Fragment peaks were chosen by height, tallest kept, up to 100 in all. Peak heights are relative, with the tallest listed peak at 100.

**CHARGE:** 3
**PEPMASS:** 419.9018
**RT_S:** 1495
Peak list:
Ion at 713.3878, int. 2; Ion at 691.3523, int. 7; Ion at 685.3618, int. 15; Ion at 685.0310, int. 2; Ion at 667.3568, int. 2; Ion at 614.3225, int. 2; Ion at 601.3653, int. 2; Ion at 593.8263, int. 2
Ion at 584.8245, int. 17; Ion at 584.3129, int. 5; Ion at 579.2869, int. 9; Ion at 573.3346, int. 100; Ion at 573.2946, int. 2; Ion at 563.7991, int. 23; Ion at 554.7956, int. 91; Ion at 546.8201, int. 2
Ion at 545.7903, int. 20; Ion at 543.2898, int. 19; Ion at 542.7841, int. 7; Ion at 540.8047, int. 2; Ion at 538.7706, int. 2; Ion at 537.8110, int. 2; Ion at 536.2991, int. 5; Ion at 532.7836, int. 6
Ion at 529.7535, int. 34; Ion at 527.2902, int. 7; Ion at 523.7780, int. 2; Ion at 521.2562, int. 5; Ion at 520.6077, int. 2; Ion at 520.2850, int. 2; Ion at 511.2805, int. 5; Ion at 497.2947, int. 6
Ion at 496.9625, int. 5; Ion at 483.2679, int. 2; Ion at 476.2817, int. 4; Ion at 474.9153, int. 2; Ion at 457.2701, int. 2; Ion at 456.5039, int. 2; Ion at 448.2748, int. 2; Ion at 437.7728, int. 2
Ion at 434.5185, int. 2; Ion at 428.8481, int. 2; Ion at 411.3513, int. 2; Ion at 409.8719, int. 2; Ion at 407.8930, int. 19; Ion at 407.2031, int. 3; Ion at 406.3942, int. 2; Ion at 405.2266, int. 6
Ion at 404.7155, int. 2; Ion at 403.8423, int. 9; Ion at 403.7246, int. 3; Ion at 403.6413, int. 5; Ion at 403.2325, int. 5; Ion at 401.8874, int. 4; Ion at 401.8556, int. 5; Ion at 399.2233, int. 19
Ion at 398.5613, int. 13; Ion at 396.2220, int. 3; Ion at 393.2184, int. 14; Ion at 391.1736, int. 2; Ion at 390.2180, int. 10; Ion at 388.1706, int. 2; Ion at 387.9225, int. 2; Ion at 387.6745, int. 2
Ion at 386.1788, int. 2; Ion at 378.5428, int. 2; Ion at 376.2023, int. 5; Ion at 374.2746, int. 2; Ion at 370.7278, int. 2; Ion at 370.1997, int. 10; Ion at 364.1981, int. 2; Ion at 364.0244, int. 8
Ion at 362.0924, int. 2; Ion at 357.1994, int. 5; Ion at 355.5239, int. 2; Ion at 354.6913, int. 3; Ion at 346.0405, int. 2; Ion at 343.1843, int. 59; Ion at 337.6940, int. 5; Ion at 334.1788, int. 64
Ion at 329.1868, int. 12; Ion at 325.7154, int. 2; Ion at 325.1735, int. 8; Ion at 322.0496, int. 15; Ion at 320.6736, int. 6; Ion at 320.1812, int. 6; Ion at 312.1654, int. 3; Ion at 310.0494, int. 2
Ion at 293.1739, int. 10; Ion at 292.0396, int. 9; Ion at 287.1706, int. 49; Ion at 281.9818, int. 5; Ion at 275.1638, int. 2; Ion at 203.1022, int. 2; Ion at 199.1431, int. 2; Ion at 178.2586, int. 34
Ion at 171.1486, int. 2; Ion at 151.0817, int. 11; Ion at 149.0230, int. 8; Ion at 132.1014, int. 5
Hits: {"APRTTGTPRTSL": "almost certain, 99%"}
Theoretical neutral mass: 1256.6837 Da
Precursor error: -0.1 ppm
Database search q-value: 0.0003
Protein match: Dematin (DMTN, Q08495)
Residues: 114-125
Protein's organism: Homo sapiens
Marked peaks: 132.1014: y1+, 203.1022: int TT, 287.1706: y5++, 320.1812: y3+, 334.1788: b7-H2O++, 337.6940: y6++, 343.1843: b7++, 357.1994: y7-H2O++, 396.2220: y11+++, 476.2817: y4+, 511.2805: b10-H2O++, 520.2850: b10++, 527.2902: b5+, 536.2991: y10-H2O++, 554.7956: b11-H2O++, 563.7991: b11++, 573.3346: y5+, 584.3129: b6+, 584.8245: y11-H2O++, 593.8263: y11++, 614.3225: int PRTTGT, 667.3568: b7-H2O+, 685.3618: b7+, 713.3878: y7-H2O+

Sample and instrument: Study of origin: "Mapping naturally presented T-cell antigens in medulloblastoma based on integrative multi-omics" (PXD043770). The sample originates from Homo sapiens. Sample details: material: brain tumor tissue; clinical group: medulloblastoma; extract: HLA class I immunoprecipitation (W6/32). Was there a digestion step? No, the peptides were measured without protease treatment. The mass spectrometer used was Orbitrap Fusion Lumos, with CID as the fragmentation method.